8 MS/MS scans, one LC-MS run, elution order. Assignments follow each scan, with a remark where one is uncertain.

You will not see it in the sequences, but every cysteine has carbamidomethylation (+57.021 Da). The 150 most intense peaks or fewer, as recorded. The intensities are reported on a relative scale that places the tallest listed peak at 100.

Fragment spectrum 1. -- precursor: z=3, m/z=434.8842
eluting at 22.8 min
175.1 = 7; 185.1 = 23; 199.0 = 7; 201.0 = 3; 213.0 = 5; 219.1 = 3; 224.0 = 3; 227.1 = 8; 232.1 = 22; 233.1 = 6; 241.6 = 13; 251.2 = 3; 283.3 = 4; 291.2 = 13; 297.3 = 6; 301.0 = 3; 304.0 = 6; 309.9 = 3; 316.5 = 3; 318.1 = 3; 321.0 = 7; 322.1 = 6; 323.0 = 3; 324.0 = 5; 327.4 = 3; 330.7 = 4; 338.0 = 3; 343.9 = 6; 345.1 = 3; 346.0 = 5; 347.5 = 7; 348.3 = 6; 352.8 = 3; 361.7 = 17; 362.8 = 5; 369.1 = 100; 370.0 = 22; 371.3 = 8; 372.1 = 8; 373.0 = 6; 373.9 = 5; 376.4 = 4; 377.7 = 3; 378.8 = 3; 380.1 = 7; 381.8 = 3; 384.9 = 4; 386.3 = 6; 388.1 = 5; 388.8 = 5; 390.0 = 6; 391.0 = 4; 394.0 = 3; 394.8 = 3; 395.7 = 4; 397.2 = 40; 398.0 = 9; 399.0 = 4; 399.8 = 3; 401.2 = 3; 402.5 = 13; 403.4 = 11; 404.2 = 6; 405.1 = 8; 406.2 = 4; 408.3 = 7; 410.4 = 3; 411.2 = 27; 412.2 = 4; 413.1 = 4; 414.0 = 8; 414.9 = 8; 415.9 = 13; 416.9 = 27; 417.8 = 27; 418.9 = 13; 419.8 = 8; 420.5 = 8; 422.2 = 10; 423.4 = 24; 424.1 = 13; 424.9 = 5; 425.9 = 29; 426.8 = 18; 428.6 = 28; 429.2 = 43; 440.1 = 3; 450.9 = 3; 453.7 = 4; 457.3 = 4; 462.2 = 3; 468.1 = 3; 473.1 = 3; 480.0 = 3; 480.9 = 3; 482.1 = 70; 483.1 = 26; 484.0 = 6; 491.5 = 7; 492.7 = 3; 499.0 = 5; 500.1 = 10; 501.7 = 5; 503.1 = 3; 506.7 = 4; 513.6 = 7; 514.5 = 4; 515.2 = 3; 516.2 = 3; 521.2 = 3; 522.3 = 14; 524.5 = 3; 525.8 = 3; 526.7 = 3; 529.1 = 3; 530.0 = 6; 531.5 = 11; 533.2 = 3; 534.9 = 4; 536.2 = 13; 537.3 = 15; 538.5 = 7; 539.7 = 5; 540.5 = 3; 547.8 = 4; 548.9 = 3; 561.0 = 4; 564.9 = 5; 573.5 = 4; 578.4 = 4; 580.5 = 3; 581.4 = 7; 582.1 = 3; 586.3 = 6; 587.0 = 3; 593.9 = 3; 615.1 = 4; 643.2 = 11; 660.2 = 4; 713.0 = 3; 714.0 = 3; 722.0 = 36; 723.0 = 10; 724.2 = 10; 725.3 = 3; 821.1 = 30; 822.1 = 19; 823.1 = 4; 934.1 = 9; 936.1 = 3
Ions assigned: 175.1 y1; 185.1 y3++; 232.1 y2; 241.6 y4++; 291.2 y5++; 304.0 b2; 361.7 b5++; 369.1 y3; 370.0 y3 isotope; 411.2 b6++; 482.1 y4; 483.1 y4 isotope; 500.1 y8++; 536.2 b8++; 722.0 b5; 723.0 b5 isotope; 821.1 b6; 822.1 b6 isotope; 934.1 b7
Best hit: FRECEVIHGR (0.99)
Modifications: only the fixed ones; Monoisotopic mass: 1301.6299 Da; Share of listed intensity explained: 35%; Neutral mass: 1301.631 Da

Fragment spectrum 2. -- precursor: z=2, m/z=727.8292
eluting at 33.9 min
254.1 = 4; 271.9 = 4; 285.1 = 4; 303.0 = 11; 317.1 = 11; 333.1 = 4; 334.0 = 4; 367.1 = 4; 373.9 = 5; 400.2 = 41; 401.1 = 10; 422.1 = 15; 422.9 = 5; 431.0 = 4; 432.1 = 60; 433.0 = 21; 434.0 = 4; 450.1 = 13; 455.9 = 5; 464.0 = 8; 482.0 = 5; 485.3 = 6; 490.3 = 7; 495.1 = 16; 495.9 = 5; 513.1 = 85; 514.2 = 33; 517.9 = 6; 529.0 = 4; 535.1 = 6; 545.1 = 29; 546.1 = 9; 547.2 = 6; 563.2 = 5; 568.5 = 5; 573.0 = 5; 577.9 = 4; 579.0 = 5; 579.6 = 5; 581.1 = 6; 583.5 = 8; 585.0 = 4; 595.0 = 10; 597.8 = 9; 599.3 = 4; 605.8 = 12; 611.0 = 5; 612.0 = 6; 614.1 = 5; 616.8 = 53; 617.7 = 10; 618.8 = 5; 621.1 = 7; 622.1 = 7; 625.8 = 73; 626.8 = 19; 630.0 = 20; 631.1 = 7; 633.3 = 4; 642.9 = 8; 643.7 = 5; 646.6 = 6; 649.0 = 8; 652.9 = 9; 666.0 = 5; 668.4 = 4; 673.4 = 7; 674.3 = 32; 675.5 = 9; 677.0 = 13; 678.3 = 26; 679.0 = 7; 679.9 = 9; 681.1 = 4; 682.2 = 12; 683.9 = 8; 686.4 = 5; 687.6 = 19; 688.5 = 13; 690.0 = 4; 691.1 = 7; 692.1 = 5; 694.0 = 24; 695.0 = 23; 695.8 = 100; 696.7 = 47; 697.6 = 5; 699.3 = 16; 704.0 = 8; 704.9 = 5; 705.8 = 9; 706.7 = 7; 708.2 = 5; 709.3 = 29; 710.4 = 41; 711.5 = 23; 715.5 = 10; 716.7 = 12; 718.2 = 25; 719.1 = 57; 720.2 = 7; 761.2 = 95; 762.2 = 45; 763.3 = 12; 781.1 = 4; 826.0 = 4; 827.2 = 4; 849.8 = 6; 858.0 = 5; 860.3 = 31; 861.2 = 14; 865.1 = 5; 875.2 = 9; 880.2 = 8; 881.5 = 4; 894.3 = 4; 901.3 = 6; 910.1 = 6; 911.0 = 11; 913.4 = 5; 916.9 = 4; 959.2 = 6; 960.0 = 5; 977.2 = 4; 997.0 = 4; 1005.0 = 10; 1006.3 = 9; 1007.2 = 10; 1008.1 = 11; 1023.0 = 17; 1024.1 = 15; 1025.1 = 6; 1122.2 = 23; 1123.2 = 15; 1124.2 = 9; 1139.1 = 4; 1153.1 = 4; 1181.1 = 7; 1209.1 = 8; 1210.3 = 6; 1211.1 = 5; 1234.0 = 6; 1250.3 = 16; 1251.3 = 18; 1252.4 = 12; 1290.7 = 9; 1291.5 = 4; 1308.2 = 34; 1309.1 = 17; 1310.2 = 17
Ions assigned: 317.1 y3; 431.0 b4-NH3; 432.1 y4; 433.0 y4 isotope; 545.1 y5; 546.1 y5 isotope; 577.9 b5-NH3; 595.0 b5; 625.8 y11++; 674.3 y6; 677.0 b6-NH3; 694.0 b6; 699.3 y12++; 719.1 precursor-H2O++; 761.2 y7; 762.2 y7 isotope; 781.1 b7; 860.3 y8; 861.2 y8 isotope; 910.1 b8; 1006.3 b9-NH3; 1007.2 y9; 1122.2 y10; 1123.2 y10 isotope; 1209.1 b11; 1250.3 y11; 1308.2 b12; 1309.1 b12 isotope
Best hit: GM[Oxidation]QDM[Oxidation]VSEIDAVK (0.99)
Modifications: oxidation on M2 and oxidation on M5; Monoisotopic mass: 1453.6429 Da; Share of listed intensity explained: 34%; Neutral mass: 1453.644 Da

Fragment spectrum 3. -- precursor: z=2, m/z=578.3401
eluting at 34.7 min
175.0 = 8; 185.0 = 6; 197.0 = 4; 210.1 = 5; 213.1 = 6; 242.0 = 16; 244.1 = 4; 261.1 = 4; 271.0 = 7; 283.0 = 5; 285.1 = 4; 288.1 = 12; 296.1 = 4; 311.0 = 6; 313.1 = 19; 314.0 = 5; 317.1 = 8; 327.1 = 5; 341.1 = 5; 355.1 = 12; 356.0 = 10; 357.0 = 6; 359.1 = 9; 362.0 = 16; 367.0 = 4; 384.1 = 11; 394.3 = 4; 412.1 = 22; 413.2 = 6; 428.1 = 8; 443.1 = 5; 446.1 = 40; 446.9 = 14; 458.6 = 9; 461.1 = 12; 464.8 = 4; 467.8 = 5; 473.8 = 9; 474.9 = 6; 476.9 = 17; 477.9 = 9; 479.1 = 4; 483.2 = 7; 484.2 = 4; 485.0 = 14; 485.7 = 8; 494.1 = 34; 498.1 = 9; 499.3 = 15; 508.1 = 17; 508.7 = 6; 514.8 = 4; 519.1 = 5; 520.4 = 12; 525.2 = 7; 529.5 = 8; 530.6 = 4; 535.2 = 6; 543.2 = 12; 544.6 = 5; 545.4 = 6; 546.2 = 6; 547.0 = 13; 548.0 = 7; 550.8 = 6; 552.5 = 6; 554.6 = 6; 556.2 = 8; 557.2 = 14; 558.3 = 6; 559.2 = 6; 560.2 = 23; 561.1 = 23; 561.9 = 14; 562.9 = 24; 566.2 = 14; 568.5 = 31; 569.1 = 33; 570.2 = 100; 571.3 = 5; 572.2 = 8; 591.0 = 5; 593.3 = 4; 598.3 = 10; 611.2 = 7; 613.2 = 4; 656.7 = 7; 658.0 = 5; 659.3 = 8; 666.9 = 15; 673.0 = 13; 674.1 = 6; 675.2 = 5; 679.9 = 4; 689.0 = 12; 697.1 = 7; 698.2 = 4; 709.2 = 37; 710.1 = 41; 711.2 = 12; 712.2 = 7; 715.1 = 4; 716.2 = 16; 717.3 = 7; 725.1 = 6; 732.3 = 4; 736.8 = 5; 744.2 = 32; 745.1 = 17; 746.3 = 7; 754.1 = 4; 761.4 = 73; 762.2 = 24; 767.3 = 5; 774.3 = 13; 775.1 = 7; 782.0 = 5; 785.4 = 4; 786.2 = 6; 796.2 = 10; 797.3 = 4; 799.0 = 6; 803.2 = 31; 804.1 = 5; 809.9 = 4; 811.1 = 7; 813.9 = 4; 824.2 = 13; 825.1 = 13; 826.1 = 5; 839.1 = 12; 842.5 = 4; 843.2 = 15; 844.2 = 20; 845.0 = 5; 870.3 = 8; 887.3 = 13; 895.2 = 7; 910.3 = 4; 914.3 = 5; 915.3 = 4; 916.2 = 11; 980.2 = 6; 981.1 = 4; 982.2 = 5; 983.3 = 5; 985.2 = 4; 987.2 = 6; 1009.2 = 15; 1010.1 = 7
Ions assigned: 242.0 b3; 285.1 a4; 313.1 b4; 317.1 y3; 384.1 a5; 412.1 b5; 413.2 b5 isotope; 446.1 y4; 446.9 y4 isotope; 483.2 b6; 569.1 precursor-H2O++; 570.2 precursor-NH3++; 611.2 b7; 673.0 y6; 674.1 y6 isotope; 710.1 b8; 711.2 b8 isotope; 744.2 y7; 745.1 y7 isotope; 839.1 b9; 843.2 y8; 910.3 b10; 914.3 y9
Best hit: VAAAVAQVEAVK (0.99)
Modifications: none; Monoisotopic mass: 1154.6659 Da; Share of listed intensity explained: 28%; Neutral mass: 1154.666 Da

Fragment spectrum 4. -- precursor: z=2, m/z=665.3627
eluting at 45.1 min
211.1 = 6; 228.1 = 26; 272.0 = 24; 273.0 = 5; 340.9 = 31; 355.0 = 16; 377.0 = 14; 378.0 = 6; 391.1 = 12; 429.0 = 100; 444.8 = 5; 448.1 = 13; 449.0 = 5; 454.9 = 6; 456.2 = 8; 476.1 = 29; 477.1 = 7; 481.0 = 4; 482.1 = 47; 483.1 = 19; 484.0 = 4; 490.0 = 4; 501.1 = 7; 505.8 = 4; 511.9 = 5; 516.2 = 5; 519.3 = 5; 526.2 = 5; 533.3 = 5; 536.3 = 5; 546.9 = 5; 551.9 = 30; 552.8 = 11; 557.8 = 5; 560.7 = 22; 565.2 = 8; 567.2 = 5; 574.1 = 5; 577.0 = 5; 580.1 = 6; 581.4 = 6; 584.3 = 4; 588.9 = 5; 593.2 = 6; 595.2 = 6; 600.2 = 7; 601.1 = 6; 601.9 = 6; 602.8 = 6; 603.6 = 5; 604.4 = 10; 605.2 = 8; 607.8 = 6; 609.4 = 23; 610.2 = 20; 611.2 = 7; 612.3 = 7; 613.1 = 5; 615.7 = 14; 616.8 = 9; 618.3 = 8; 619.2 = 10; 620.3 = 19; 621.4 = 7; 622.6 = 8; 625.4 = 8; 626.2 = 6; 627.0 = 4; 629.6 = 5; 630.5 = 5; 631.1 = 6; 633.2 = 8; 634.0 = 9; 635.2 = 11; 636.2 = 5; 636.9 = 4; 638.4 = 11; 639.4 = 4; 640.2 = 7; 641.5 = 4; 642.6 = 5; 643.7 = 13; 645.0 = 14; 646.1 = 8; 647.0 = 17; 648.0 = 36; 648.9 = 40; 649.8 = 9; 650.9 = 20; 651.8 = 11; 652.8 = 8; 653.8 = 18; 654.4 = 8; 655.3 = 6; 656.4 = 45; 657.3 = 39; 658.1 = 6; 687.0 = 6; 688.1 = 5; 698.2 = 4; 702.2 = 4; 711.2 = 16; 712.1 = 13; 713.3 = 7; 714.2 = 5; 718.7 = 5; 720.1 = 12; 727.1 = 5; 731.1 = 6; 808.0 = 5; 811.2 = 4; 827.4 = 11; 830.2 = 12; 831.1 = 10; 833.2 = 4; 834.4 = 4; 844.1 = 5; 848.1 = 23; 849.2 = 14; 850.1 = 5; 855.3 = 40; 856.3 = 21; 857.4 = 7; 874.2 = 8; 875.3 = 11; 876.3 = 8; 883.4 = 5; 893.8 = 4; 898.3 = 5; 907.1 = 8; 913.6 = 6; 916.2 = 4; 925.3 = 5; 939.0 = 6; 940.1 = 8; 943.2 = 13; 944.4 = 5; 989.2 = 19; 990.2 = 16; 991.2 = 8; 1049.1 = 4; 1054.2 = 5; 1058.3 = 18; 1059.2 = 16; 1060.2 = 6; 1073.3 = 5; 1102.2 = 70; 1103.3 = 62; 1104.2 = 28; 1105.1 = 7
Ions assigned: 228.1 b2; 272.0 y2; 340.9 b3; 456.2 b4; 482.1 y4; 483.1 y4 isotope; 551.9 y9++; 615.7 y10++; 619.2 b5; 656.4 precursor-H2O++; 702.2 b6-H2O; 711.2 y6; 720.1 b6; 830.2 b7-H2O; 848.1 b7; 849.2 b7 isotope; 874.2 y7; 989.2 y8; 1058.3 b9; 1102.2 y9
Best hit: VQIDYTQPIPR (0.99)
Modifications: none; Monoisotopic mass: 1328.7089 Da; Share of listed intensity explained: 25%; Neutral mass: 1328.711 Da

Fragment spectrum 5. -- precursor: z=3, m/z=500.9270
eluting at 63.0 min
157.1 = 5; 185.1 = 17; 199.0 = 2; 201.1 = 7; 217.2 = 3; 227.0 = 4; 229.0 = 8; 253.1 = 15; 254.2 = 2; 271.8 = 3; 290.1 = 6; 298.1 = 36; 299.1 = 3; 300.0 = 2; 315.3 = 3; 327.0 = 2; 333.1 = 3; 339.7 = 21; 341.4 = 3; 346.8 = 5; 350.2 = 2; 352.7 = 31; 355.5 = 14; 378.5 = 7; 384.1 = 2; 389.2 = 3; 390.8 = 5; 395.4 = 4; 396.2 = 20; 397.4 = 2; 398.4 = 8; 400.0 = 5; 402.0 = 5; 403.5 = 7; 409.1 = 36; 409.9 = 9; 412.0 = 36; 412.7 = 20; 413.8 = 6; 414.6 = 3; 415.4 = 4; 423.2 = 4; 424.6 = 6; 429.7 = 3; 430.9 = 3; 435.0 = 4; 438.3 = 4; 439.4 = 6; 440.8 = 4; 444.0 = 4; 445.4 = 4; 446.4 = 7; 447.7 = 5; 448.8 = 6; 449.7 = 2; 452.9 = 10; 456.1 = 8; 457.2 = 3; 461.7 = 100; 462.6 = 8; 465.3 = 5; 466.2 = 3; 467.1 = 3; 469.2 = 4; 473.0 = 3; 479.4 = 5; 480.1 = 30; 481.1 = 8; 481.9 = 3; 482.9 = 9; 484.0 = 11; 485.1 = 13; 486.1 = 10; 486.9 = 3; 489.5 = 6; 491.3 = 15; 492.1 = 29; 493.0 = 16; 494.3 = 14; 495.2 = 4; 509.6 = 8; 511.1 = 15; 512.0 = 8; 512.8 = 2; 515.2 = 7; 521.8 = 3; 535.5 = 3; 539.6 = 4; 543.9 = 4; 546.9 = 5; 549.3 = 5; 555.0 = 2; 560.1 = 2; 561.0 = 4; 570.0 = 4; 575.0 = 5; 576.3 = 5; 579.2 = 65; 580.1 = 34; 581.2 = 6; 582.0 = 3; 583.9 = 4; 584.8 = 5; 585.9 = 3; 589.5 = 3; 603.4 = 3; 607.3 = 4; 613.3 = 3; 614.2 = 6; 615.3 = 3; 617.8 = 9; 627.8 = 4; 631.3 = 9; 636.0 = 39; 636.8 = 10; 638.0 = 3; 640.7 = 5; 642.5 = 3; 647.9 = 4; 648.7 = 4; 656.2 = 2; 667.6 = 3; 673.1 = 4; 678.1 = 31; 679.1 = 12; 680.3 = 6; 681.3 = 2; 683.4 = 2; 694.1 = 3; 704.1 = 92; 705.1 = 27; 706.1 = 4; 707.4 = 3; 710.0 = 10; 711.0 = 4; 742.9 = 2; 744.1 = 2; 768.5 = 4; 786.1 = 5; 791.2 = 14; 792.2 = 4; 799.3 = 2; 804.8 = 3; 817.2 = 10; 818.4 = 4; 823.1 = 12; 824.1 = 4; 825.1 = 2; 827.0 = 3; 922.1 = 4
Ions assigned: 339.7 y5++; 352.7 b3; 355.5 b6++; 396.2 y6++; 412.0 b7++; 461.7 b8++; 480.1 y3; 481.1 y3 isotope; 484.0 b4; 509.6 y8++; 511.1 b9++; 579.2 y4; 678.1 y5; 679.1 y5 isotope; 710.0 b6; 711.0 b6 isotope; 791.2 y6; 792.2 y6 isotope; 823.1 b7; 824.1 b7 isotope
Best hit: SHQMPELVVFWK (0.99)
Modifications: none; Monoisotopic mass: 1499.7595 Da; Share of listed intensity explained: 33%; Neutral mass: 1499.759 Da

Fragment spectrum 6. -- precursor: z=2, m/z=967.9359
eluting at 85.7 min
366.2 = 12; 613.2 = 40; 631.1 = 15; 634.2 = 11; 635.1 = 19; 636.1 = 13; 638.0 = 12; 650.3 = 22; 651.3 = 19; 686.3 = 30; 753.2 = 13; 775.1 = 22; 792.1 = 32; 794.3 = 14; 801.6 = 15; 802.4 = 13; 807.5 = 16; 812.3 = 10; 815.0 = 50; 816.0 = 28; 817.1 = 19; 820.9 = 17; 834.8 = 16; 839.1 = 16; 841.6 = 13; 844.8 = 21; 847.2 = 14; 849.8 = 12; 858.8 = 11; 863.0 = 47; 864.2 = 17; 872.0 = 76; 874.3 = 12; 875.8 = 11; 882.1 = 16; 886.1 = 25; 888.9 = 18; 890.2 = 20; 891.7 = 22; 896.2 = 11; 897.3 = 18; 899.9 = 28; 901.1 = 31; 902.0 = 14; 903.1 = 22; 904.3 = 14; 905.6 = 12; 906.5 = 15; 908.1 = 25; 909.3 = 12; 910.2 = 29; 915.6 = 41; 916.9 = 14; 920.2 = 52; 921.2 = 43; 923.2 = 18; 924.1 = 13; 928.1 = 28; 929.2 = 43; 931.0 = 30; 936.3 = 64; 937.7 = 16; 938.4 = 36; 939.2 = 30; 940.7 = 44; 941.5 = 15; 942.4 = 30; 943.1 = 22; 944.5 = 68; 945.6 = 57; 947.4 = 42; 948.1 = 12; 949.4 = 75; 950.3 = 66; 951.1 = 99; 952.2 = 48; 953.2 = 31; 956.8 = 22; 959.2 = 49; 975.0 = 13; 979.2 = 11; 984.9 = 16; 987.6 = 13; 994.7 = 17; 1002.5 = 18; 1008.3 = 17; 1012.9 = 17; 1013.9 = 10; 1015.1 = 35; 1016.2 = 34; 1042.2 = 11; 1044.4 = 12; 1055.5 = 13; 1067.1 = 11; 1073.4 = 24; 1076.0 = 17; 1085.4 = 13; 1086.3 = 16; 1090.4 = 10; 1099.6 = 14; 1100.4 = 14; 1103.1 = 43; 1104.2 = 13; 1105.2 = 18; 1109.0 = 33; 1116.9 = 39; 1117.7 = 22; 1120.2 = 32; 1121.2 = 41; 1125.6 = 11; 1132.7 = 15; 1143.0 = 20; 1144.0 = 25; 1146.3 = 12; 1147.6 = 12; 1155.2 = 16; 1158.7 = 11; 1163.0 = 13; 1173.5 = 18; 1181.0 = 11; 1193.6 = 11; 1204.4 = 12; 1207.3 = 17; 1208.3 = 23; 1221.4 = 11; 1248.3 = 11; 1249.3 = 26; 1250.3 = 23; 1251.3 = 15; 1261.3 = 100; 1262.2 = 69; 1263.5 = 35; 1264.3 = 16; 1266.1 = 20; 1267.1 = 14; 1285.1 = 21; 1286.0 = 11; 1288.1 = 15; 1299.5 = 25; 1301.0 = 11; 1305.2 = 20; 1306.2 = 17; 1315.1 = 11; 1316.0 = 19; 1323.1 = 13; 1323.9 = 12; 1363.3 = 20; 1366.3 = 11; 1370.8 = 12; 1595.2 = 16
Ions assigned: 366.2 b3; 686.3 y6; 959.2 precursor-H2O++
Best hit: FFANQALQSIENTMM[Oxidation]SS (0.45); or FFANQALQSIENTM[Oxidation]MSS (0.45)
Neutral mass: 1933.857 Da

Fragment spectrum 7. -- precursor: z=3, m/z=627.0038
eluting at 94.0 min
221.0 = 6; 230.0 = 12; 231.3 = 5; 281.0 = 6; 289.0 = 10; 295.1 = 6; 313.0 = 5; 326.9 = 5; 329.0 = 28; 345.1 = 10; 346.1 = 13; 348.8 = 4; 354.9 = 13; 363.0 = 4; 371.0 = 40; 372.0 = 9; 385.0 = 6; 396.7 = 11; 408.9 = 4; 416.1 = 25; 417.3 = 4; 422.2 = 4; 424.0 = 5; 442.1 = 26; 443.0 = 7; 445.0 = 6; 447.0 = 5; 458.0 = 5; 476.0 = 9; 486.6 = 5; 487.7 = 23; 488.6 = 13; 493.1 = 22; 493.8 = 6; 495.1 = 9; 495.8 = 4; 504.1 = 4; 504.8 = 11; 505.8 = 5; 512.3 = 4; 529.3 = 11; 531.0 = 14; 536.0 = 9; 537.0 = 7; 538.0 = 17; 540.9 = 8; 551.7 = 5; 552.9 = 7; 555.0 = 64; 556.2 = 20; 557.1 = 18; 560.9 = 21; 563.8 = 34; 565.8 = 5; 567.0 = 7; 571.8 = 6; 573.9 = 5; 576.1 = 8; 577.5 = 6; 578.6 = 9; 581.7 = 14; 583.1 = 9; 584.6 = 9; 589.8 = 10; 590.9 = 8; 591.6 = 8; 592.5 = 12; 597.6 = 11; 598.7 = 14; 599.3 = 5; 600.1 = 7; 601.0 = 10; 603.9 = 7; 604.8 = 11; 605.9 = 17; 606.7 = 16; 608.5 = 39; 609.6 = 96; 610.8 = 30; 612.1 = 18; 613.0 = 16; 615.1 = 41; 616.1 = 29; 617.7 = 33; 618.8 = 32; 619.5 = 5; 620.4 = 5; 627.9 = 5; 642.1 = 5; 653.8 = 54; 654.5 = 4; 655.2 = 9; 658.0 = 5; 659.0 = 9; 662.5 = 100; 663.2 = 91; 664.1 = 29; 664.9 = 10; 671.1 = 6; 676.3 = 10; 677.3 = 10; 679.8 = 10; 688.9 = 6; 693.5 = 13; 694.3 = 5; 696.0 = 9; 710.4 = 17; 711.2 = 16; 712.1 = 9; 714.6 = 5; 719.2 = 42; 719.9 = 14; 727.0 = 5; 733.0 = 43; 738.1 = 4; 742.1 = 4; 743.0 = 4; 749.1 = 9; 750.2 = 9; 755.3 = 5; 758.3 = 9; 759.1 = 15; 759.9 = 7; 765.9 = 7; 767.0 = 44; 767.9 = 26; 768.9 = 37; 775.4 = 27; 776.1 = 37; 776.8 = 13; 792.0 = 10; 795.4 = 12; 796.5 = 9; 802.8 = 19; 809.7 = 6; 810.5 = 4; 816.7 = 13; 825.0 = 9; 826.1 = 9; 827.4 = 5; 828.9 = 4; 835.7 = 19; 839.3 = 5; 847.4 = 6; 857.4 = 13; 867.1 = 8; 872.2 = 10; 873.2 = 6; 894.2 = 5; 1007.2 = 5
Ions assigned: 230.0 b2; 329.0 b3; 346.1 y3; 442.1 b4; 443.0 b4 isotope; 493.1 y4; 555.0 b5; 556.2 b5 isotope; 560.9 y11++; 608.5 b12++; 612.1 b6; 662.5 y13++; 719.2 y14++; 759.1 b7; 776.1 y15++; 802.8 b16++
Best hit: DNVLLGFLGGTEGLFAQK (0.99)
Modifications: none; Monoisotopic mass: 1877.9887 Da; Share of listed intensity explained: 22%; Neutral mass: 1877.990 Da

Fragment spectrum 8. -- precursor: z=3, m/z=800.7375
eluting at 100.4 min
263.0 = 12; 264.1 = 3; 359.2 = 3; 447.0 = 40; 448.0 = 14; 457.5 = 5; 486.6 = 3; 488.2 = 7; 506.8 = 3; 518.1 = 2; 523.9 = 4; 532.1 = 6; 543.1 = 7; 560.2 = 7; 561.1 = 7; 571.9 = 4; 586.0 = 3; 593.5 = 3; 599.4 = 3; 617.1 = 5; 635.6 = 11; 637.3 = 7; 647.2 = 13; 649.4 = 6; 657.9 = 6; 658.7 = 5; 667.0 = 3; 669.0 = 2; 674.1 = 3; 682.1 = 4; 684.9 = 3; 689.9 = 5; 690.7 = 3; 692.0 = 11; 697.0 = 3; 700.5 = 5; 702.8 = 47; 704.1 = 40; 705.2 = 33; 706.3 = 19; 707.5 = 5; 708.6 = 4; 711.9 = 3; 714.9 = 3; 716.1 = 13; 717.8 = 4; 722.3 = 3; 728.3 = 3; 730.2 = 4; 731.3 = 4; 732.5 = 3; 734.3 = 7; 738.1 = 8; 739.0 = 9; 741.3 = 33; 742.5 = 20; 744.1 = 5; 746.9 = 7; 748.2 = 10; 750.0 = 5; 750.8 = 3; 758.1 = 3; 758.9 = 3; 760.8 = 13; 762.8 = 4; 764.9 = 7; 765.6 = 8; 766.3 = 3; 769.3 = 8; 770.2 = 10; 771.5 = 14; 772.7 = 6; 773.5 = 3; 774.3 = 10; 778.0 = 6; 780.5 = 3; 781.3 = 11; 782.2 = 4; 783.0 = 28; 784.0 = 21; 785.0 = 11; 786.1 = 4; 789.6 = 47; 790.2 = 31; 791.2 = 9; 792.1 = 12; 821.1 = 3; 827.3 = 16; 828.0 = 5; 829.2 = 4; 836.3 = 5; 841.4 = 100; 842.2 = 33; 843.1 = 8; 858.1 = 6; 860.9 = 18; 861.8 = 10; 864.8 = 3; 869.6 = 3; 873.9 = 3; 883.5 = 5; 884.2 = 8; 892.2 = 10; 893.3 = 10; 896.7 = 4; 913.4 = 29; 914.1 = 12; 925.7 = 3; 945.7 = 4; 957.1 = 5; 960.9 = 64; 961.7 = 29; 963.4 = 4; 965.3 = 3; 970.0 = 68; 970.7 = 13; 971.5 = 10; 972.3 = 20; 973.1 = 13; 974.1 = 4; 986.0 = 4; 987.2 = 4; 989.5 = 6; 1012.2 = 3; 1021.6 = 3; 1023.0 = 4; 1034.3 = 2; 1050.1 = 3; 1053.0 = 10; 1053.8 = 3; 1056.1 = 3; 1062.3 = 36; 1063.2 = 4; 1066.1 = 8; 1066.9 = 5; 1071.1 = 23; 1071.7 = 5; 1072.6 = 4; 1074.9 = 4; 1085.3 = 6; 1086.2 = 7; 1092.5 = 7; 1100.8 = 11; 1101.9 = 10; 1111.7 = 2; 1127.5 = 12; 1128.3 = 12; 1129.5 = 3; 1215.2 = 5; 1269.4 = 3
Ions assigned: 741.3 b7-NH3; 972.3 y8 or y17++; 1062.3 b19-H2O++; 1071.1 b19++; 1127.5 b20++
Best hit: AQAWGDEDLVETLNQLEEVLK (0.90)
Modifications: none; Monoisotopic mass: 2399.1856 Da; Share of listed intensity explained: 8%; Neutral mass: 2399.191 Da

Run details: Proteins were cut into peptides with trypsin. Peptides were fragmented with CID. Fragment tolerance: 0.5 m/z.